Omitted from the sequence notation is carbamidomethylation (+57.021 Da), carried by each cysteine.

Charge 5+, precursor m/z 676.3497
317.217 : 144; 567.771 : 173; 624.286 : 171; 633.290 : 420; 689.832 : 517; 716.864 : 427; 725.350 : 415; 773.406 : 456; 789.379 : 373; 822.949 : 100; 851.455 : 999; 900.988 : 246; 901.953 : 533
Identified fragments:
  317.217 y3 +GLK
  716.864 y13++
  773.406 y14++ +L
  822.949 y15++ +V
  851.455 y16++ +G
  900.988 y17++ +V
  567.771 b11++
  633.290 b12++ +M
  689.832 b13++ +L
  725.350 b14++ +A
  789.379 b15++ +Q
  624.286 b12-H2O++
Sequence: HDIMGSIAHATMLAQVGVLSDAERDTIIDGLK - 90%
Precursor error: +0.1 ppm | Intensity explained: 89% | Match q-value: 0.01 | Protein match: Argininosuccinate lyase (argH, P59618) | Position in protein: 38-69 | Taxon: Pseudomonas putida | Residues whose order the peaks leave open: H1-T11, S20-D29, G30-K32

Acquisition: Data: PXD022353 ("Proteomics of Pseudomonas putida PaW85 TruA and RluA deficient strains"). Sample organism: Pseudomonas putida KT2440. Sample details: strain: PaW85 (KT2440 isogenic); material: whole cells; genotype: wild type; medium: M9 glucose + casamino acids; time: mid-log phase. Peptides were produced with trypsin as the protease. Mass spectrometer used: LTQ Orbitrap XL.